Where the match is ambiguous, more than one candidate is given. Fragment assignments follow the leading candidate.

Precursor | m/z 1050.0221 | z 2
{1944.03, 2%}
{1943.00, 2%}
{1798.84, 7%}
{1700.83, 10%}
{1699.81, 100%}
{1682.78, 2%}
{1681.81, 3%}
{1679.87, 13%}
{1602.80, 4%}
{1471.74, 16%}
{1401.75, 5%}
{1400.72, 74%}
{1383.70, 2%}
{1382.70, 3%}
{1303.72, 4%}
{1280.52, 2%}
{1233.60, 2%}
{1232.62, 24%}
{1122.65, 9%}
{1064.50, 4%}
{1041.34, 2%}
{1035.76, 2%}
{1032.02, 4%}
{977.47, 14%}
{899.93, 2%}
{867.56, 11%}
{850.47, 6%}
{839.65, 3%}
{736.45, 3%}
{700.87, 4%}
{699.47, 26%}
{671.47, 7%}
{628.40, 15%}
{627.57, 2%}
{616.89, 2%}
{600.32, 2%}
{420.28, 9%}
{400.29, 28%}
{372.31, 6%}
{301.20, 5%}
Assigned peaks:
420.28  y(4)
977.47  y(10)
1064.50  y(11) +S
1232.62  y(13) +PA
616.89  y(13)^2
1303.72  y(14) +A
1400.72  y(15) +P
700.87  y(15)^2
1471.74  y(16) +A
1602.80  y(17) +M
1699.81  y(18) +P
1798.84  y(19) +V
899.93  y(19)^2
301.20  b(1) +(+229.16)-A
400.29  b(2) +V
628.40  b(4) +PM
699.47  b(5) +A
867.56  b(7) +PA
1035.76  b(9) +PA
1122.65  b(10) +S
1679.87  b(16)
1382.70  y(15)-H2O
1681.81  y(18)-H2O
372.31  a(2)
600.32  a(4)
671.47  a(5)
839.65  a(7)
1233.60  y(13)+i
1401.75  y(15)+i
1700.83  y(18)+i
Peptide: (+229.16)-AVPMAPAPASPGSSNDSSAR (prob. 99%)
PTMs: a TMT 6/10/11-plex tag on the N-terminus
Chemical formula: C84[13C]4H144N25[15N]O31S
Error: -0.9 ppm
Matched intensity: 94%
Bond coverage: 10 of 19
Taxon: Homo sapiens
Order taken from the database: P8-A9, P11-D16, S17-R20

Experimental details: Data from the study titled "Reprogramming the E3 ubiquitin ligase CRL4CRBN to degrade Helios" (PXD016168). The biological material was derived from Homo sapiens. Experimental condition: run type: fraction series; strain: Jurkat; material: cells; health: T-cell acute lymphoblastic leukemia cell line; time: 4 hours; tmt channels: vehicle (DMSO) x3, ALV1 1 µM, ALV2 1 µM; fraction: 22. The sample was digested using trypsin. Instrument: Orbitrap Fusion Lumos; fragmentation: CID. The fragment scans are low resolution (about ±0.5 m/z).